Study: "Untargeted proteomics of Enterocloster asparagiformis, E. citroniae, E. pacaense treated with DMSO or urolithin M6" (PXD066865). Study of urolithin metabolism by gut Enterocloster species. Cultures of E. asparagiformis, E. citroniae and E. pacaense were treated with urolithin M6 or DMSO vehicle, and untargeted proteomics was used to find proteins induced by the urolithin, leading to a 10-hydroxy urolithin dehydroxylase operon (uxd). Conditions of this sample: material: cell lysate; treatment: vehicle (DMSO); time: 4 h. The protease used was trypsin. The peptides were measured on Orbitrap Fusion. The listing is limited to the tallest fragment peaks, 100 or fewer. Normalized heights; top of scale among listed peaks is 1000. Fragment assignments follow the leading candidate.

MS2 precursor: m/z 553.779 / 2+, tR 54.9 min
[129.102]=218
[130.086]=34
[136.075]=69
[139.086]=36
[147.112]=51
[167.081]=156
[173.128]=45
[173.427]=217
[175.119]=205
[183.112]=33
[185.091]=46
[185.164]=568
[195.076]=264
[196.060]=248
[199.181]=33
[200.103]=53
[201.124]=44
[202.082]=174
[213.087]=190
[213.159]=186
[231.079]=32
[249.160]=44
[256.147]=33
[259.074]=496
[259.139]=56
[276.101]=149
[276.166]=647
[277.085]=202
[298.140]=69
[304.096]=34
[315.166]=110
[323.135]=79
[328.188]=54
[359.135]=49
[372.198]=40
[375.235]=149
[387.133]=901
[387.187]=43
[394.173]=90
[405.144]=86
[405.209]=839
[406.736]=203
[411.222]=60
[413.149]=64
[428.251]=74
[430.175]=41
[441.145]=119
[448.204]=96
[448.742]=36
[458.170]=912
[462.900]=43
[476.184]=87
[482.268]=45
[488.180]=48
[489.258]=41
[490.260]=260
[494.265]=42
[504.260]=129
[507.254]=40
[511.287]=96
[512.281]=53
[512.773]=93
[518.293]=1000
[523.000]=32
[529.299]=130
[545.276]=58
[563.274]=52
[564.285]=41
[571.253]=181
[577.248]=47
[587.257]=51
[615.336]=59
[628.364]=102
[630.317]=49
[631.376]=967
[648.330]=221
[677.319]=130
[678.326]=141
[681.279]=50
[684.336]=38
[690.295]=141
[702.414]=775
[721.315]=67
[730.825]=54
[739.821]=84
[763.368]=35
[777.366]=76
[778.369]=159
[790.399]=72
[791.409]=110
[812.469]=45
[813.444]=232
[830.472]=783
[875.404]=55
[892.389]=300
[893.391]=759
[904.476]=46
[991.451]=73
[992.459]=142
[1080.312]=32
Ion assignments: y1 = 175.119, y2 = 276.166, y3 = 405.209, y4 = 518.293, y5 = 631.376, y6 = 702.414, y7 = 830.472, y8++ = 489.258, b2 = 277.085, b3 = 405.144, b4 = 476.184, y2-NH3 = 259.139, y7-H2O = 812.469, y7-NH3 = 813.444, y7-H2O++ = 406.736, b2-CH4SO = 213.087, b2-H2O = 259.074, b3-H2O = 387.133, b4-H2O = 458.170, b5-H2O = 571.253, b6-H2O = 684.336, int. QA = 200.103, int. M(+15.99)Q = 276.101
Suggested sequence: EM(+15.99)QALIETR
How sure: 99%
Modifications: oxidation on M2
Monoisotopic mass: 1105.5438 Da
Intensity explained: 53%
Backbone bonds with an ion: 8 of 8
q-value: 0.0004
Source protein: Amidohydrolase (CLOSTASPAR_05263, C0D7L6)
Position in protein: 257-265
Measured neutral mass: 1105.543 Da
Likely interfering peptide: IVDSLEGDEK (2+), giving y1 = 147.112, b2 = 213.159, b3 = 328.188, y4 = 448.204, y5 = 577.248, y7 = 777.366, y8 = 892.389, y9 = 991.451